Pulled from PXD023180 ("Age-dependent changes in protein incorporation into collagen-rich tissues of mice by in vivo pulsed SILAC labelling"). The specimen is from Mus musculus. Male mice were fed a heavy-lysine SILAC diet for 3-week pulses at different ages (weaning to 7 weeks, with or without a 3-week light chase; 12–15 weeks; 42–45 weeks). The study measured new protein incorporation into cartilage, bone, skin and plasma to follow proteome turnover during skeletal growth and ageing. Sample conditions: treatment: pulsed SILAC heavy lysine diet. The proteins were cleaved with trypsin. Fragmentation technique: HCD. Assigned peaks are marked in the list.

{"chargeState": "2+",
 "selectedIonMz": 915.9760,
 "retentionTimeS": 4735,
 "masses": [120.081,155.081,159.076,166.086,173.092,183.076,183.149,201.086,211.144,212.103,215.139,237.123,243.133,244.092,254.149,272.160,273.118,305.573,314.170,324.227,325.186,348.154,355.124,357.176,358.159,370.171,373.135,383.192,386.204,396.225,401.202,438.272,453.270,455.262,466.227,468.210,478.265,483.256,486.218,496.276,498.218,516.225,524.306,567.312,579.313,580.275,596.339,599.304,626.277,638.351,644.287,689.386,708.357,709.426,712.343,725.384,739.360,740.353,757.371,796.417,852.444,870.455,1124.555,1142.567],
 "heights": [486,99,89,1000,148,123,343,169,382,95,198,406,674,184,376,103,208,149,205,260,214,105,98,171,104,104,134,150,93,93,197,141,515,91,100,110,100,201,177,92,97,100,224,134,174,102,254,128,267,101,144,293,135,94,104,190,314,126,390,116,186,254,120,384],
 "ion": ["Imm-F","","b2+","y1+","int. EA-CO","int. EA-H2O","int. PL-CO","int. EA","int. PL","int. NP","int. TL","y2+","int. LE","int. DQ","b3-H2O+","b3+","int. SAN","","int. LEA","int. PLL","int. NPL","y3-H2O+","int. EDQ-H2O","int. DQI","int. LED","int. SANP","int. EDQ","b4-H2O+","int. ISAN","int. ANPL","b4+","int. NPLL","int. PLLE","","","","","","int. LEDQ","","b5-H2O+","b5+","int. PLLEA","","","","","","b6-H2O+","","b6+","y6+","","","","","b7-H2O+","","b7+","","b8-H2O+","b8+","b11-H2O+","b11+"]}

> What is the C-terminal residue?
The residue is phenylalanine (F).

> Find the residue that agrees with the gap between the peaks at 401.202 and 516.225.
It works out to 115.023, which fits aspartate (D) (residue mass 115.027).

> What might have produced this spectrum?
GTLEDQIISANPLLEAF 99%

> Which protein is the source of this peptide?
Myosin-2 (Myh2, G3UW82), residues 217 to 233; number of other genes with the same peptide: 4.

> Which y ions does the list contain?
y1, y2 and y6.